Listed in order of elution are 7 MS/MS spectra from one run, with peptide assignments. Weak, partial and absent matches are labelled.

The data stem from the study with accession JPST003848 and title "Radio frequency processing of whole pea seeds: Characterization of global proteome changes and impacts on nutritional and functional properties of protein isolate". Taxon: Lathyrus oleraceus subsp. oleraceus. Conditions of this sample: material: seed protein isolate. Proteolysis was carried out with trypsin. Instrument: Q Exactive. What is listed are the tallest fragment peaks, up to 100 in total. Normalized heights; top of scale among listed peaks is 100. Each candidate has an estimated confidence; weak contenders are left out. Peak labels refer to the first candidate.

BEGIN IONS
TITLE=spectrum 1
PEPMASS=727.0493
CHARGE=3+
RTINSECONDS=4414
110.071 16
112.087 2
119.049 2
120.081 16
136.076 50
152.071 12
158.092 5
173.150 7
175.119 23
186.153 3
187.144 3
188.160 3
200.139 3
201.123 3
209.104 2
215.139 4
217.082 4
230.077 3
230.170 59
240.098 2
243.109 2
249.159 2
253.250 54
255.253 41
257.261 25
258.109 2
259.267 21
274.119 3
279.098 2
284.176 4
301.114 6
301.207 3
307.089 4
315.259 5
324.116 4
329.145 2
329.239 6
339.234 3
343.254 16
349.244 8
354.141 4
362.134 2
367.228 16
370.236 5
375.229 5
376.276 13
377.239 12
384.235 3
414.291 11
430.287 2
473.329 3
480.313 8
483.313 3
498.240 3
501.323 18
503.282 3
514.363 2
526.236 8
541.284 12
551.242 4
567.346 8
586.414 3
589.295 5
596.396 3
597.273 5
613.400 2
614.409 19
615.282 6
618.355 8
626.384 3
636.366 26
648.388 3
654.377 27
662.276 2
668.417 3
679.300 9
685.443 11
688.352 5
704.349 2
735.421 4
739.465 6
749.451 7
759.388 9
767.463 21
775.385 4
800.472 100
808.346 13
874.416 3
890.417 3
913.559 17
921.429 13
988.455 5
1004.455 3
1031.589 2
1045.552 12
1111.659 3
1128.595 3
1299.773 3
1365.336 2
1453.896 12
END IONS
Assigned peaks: no ion series assigned
Best hit: none found

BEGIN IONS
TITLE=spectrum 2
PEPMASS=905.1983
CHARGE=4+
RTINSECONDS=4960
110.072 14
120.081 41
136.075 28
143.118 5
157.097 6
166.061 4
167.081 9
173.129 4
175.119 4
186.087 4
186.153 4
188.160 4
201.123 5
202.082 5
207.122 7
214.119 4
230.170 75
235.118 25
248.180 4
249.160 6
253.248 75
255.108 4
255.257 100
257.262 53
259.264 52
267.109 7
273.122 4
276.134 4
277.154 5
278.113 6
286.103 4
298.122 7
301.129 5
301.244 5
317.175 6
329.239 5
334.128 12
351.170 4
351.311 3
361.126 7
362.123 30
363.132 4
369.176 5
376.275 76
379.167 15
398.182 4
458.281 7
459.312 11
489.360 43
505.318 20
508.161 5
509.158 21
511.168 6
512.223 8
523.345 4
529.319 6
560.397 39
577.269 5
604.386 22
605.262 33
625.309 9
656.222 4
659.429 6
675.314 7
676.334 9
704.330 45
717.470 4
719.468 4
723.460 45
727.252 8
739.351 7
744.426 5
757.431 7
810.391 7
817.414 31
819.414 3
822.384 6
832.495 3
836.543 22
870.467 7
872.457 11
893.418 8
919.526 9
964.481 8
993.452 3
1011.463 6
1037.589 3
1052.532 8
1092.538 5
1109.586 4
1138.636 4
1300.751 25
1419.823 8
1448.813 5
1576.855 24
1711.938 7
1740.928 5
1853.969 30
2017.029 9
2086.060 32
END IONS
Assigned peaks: y1 (376.275), y20^3 (810.391), b1 (379.167), b3 (605.262), b4 (704.330), b5 (817.414), b6 (964.481), b7 (1092.538), y2-64 (459.312), y4-64 (659.429), y7-64 (1037.589), y8-64 (1138.636), a1 (351.170), a3 (577.269), a4 (676.334), imm. H (110.072), imm. F (120.081), imm. Y (136.075), tag ion (230.170)
Best hit: [+229.1629]-C[+45.9877]PEVLFQPSMIGMEAAGIHETTYNSIM[+15.9949]K[+229.1629]
Confidence: 0.30
Other possibilities: [+229.1629]-C[+45.9877]PEVLFQPSM[+15.9949]IGMEAAGIHETTYNSIMK[+229.1629] [0.15]; [+229.1629]-C[+45.9877]PEVLFQPSMIGM[+15.9949]EAAGIHETTYNSIMK[+229.1629] [0.10]; another sequence or form [0.45]

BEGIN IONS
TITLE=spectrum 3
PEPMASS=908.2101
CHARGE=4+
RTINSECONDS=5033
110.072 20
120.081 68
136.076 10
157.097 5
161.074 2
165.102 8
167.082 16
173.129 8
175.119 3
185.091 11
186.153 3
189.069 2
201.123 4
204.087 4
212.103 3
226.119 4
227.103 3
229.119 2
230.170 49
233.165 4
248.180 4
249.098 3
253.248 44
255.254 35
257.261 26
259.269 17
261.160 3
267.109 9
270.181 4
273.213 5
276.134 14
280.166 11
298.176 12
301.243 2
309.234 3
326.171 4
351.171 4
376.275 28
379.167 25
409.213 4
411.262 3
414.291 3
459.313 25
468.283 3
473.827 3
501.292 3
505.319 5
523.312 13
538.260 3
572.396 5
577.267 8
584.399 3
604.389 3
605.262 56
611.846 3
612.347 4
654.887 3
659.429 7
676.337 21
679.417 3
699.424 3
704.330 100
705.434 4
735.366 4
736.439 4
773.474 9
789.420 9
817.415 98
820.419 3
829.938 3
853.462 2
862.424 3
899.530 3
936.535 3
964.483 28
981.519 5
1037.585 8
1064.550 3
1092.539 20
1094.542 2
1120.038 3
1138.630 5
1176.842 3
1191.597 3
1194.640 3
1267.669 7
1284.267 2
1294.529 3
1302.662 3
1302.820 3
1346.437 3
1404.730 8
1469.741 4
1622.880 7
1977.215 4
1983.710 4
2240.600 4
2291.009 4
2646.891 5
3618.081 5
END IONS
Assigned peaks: y1 (376.275), y2 (523.312), b1 (379.167), b3 (605.262), b4 (704.330), b5 (817.415), b6 (964.483), b7 (1092.539), y2-64 (459.313), y3-64 (572.396), y4-64 (659.429), y5-64 (773.474), y6-64 (936.535), y7-64 (1037.585), y8-64 (1138.630), y9-64 (1267.669), y10-64 (1404.730), a1 (351.171), a3 (577.267), a4 (676.337), a5 (789.420), a7 (1064.550), internal PS-28 (157.097), internal GM-28 (161.074), internal PS-18 (167.082), internal SL-28 (173.129), internal PS (185.091), internal GM (189.069), internal SL (201.123), internal QP (226.119), internal PE (227.103), internal EV (229.119), internal LF-28 (233.165), internal HE-18 (249.098), internal LF (261.160), internal HE (267.109), internal FQ (276.134), internal PSL-18 (280.166), internal PSL (298.176), internal PEV (326.171), internal PSLI (411.262), internal PSLIG (468.283), imm. H (110.072), imm. F (120.081), imm. Y (136.076), tag ion (230.170)
Best hit: [+229.1629]-C[+45.9877]PEVLFQPSLIGMEATGIHETTYNSIM[+15.9949]K[+229.1629]
Confidence: 0.90
Other possibilities: none

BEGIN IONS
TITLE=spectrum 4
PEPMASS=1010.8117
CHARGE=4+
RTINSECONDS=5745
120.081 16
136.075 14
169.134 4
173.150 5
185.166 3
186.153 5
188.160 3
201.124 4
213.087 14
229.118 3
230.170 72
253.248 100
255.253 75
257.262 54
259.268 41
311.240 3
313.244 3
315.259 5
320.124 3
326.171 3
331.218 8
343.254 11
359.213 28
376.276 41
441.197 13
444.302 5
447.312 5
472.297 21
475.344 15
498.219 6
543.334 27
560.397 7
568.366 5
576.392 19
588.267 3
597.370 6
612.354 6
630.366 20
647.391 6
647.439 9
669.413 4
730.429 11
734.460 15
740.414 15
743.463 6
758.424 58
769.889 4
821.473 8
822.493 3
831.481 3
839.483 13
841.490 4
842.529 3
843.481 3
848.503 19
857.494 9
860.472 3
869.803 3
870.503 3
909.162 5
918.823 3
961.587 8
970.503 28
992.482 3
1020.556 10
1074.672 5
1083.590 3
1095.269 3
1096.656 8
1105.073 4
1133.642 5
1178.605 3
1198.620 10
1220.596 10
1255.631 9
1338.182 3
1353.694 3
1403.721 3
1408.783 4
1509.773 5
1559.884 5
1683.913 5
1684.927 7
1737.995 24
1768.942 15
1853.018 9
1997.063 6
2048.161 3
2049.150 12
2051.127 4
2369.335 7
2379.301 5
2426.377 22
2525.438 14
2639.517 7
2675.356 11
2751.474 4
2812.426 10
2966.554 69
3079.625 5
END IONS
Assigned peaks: y1 (376.276), y2 (475.344), y3 (576.392), y5 (734.460), y6 (848.503), y7 (961.587), y8 (1074.672), y13 (1683.913), y18 (2369.335), y19 (2426.377), y20 (2525.438), b1 (359.213), b2 (472.297), b3 (543.334), b4 (630.366), b5 (758.424), b7 (970.503), b8 (1083.590), b9 (1198.620), b10 (1255.631), b24 (2966.554), b25 (3079.625), y6-17 (831.481), b4-18 (612.354), b5-18 (740.414), a1 (331.218), a2 (444.302), a5 (730.429), internal SL (201.124), internal PD (213.087), internal DI (229.118), internal DGF (320.124), internal PDI (326.171), internal PDID (441.197), internal PDIDG (498.219), imm. F (120.081), tag ion (230.170), y13 M+1 (1684.927)
Best hit: [TMT6plex]-ELASQPDIDGFLVGGASLK[TMT6plex]PEFVDIINSATVK[TMT6plex] + a sodium ion in place of a proton (+21.982 Da) (site open)
Confidence: 0.90
Other possibilities: none

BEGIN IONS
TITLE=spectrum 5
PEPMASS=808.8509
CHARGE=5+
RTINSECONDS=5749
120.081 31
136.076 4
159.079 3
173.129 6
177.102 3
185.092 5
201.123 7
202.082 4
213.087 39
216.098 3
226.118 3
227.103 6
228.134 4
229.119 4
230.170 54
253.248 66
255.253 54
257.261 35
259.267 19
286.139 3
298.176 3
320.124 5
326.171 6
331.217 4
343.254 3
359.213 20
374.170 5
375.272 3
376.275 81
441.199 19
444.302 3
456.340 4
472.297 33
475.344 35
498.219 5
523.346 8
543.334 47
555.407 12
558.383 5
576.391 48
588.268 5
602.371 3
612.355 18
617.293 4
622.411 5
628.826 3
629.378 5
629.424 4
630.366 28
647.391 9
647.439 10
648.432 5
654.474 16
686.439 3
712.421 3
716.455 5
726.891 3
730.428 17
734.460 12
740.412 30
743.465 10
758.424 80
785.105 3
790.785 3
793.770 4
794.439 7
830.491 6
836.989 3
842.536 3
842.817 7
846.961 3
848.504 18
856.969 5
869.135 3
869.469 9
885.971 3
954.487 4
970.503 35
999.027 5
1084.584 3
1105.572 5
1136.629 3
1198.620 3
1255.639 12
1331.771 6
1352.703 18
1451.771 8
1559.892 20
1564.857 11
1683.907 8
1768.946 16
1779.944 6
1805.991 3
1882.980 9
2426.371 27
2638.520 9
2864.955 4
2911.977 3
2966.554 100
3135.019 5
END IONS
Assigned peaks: y1 (376.275), y2 (475.344), y3 (576.391), y5 (734.460), y6 (848.504), y13 (1683.907), y19 (2426.371), y21 (2638.520), b1 (359.213), b2 (472.297), b3 (543.334), b4 (630.366), b5 (758.424), b7 (970.503), b9 (1198.620), b10 (1255.639), b24 (2966.554), y3-18 (558.383), y4-18 (629.424), y5-18 (716.455), y6-18 (830.491), b4-18 (612.355), b5-18 (740.412), a1 (331.217), a2 (444.302), a4 (602.371), a5 (730.428), internal SL-28 (173.129), internal PD-28 (185.092), internal SL (201.123), internal NS (202.082), internal PD (213.087), internal SQ (216.098), internal QP (226.118), internal IN (228.134), internal DI (229.119), internal IDG (286.139), internal DGF (320.124), internal PDI (326.171), internal NSAT (374.170), internal PDID (441.199), internal PDIDG (498.219), imm. F (120.081), tag ion (230.170)
Best hit: [TMT6plex]-ELASQPDIDGFLVGGASLK[TMT6plex]PEFVDIINSATVK[TMT6plex] with a sodium ion in place of a proton (+21.982 Da) (unlocalised)
Confidence: 0.90
Other possibilities: none

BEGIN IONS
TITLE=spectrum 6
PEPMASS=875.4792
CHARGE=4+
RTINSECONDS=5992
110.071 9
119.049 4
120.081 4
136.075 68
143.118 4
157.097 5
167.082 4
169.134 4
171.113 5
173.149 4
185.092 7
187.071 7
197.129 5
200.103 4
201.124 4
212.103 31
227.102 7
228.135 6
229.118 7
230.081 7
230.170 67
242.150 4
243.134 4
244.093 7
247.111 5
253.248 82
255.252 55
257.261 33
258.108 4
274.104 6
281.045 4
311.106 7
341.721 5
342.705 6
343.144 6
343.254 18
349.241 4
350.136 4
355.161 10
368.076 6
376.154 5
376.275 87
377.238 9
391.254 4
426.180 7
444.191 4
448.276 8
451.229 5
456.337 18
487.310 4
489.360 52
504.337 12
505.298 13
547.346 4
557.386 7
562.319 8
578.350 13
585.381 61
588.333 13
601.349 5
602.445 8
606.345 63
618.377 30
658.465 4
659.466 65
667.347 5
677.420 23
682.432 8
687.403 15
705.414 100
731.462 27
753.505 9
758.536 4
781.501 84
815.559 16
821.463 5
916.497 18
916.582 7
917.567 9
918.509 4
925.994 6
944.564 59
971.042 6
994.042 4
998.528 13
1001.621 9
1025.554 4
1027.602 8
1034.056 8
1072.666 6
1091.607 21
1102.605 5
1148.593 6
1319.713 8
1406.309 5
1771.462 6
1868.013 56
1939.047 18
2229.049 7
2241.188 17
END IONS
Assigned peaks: no ion series assigned
Best hit: no confident match

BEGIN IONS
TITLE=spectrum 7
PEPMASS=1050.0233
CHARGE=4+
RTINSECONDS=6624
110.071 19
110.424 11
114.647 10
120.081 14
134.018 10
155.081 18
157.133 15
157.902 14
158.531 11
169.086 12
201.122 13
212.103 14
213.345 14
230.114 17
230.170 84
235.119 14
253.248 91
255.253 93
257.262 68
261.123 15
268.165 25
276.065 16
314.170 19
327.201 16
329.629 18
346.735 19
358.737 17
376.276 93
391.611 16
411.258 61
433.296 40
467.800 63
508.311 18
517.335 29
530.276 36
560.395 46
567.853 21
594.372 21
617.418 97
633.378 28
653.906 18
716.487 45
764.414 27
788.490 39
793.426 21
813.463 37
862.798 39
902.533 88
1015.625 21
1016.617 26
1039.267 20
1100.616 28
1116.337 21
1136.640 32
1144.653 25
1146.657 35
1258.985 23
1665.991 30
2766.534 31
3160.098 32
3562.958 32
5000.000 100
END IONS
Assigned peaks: y1 (376.276), y2 (433.296), y4 (633.378), y5 (764.414), y9 (1144.653), b6 (788.490), b7 (902.533), b8 (1015.625), b9 (1146.657), internal PGG (212.103), internal PGL (268.165), internal GGVL (327.201), imm. F (120.081), tag ion (230.170)
Best hit: [+229.1629]-FVLAGANIMC[+45.9877]PGLTSPGGVLDEEVGAEC[+45.9877]PVAIMAEGK[+229.1629] selected as M+1
Confidence: 0.90
Other possibilities: none